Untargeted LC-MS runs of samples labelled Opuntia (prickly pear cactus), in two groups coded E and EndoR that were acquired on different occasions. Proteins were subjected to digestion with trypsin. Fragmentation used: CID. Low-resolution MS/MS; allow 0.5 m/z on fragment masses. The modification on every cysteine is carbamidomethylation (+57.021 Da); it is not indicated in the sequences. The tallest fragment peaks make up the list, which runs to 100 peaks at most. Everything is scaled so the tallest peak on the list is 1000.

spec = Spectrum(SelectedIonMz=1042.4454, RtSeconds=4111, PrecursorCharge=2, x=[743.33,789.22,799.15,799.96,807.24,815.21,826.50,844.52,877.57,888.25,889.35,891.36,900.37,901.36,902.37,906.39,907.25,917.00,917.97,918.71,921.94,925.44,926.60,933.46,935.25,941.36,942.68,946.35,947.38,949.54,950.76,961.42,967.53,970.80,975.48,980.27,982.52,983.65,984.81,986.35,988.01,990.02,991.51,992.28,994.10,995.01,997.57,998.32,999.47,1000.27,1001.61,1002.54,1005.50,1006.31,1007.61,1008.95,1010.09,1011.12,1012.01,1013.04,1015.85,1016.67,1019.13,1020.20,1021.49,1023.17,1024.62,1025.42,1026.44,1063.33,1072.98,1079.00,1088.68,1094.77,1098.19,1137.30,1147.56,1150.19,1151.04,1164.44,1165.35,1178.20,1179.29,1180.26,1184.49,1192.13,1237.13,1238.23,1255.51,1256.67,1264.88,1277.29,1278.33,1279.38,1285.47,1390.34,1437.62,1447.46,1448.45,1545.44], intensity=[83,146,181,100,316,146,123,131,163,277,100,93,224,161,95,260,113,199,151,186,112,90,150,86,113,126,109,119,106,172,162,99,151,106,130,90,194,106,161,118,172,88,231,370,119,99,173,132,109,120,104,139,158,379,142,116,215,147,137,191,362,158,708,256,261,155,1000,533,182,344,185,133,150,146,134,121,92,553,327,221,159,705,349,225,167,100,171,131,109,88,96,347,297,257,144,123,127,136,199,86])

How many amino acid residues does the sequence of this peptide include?
Peptide length = 18 residues.

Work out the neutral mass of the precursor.
Result 2082.876 Da; calc: (m/z − 1.00728) × 2.

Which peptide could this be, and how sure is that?
DSEGTFGLVDYTNYEDMK [high]

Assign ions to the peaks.
ion	m/z
y6	799.15
y7	900.37
y8	1063.33
y9	1178.20
y10	1277.29
y12	1447.46
b8	807.24
b9	906.39
b10	1021.49
b11	1184.49
b12	1285.47
b8-H2O	789.22
y6 isotope	799.96
y7 isotope	901.36
b9 isotope	907.25
y9 isotope	1179.29
y10 isotope	1278.33

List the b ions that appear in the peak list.
b8, b9, b10, b11 and b12.

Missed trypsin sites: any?
No missed sites.

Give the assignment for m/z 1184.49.
m/z 1184.49 is identified as b11, representing the first 11 residues (DSEGTFGLVDY), charge 1+.